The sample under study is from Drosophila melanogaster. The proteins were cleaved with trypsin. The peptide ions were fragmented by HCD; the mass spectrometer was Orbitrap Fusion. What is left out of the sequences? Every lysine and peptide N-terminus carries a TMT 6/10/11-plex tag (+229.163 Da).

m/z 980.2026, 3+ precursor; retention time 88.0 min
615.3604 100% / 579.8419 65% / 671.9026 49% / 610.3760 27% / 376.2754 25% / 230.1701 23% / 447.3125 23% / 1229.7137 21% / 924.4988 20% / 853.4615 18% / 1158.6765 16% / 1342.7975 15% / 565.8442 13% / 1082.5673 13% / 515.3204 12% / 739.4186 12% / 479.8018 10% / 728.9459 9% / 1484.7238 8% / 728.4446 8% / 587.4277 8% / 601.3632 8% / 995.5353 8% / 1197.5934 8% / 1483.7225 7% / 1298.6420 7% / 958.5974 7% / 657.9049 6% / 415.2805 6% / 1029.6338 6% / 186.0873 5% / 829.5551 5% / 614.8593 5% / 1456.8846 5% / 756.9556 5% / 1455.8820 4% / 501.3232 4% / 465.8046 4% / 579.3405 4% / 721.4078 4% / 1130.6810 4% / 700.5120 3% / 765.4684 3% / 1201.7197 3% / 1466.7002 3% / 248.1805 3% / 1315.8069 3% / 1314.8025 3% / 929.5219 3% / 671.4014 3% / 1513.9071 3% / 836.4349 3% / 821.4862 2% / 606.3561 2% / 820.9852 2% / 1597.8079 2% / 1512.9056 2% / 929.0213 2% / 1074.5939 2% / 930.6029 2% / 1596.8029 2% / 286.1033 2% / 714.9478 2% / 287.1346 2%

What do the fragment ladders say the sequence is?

Precursor m/z 980.2026, charge 3+, neutral mass 2937.586 Da.

y-ion series, C-terminus onward, starting at 19.018 (water plus a proton):
y1 376.2754: +357.2576 = K(+229.16)
y2 447.3125: +71.0371 = A
y3 610.3760: +163.0635 = Y
y4 739.4186: +129.0426 = E
y5 853.4615: +114.0429 = N
y6 924.4988: +71.0373 = A
y7 995.5353: +71.0365 = A
y8 1082.5673: +87.0320 = S
y9 1197.5934: +115.0261 = D
y10 1298.6420: +101.0486 = T
y12 1483.7225: +185.0805 = a gap consistent with A + N, or G + Q
y13 1596.8029: +113.0804 = L/I
MH+ - last y ion: 1341.79 = a stretch that the mass alone does not identify

Beginning at a proton (1.007), read the b ions from the N-terminus:
b1 587.4277: +586.4204 = K(+229.16) with the terminal +229.16
b2 700.5120: +113.0843 = L/I
b3 829.5551: +129.0431 = E
b4 958.5974: +129.0423 = E
b5 1029.6338: +71.0364 = A
b6 1158.6765: +129.0427 = E
b7 1229.7137: +71.0372 = A
b8 1342.7975: +113.0838 = L/I
b9 1455.8820: +113.0845 = L/I
b10 1512.9056: +57.0236 = G

From b 1512.9056, y 1298.6420 and the neutral mass: 128.05 = Q

The match is the peptide KIEEAEALIGQTDSAANEYAK. Its calculated mass is 2937.590 Da. These steps cannot tell L from I.

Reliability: 99%
Peak labels: y1 (376.2754), y2 (447.3125), y3 (610.3760), y4 (739.4186), y5 (853.4615), y6 (924.4988), y7 (995.5353), y8 (1082.5673), y9 (1197.5934), y10 (1298.6420), y12 (1483.7225), y13 (1596.8029), b1 (587.4277), b2 (700.5120), b3 (829.5551), b3++ (415.2805), b4 (958.5974), b4++ (479.8018), b5 (1029.6338), b5++ (515.3204), b6 (1158.6765), b6++ (579.8419), b7 (1229.7137), b7++ (615.3604), b8 (1342.7975), b8++ (671.9026), b9 (1455.8820), b9++ (728.4446), b10 (1512.9056), b10++ (756.9556), b11++ (820.9852), b13++ (929.0213), y4-H2O (721.4078), y5-NH3 (836.4349), y12-NH3 (1466.7002), b7-H2O++ (606.3561), a4 (930.6029), a6 (1130.6810), a7 (1201.7197), a8 (1314.8025), internal GQ (186.0873), internal GQT (287.1346), tag ion (230.1701), b9++ iso1 (728.9459), b11++ iso1 (821.4862), b13++ iso1 (929.5219), a8 iso1 (1315.8069), b9 iso1 (1456.8846), y12 iso1 (1484.7238), b10 iso1 (1513.9071), y13 iso1 (1597.8079)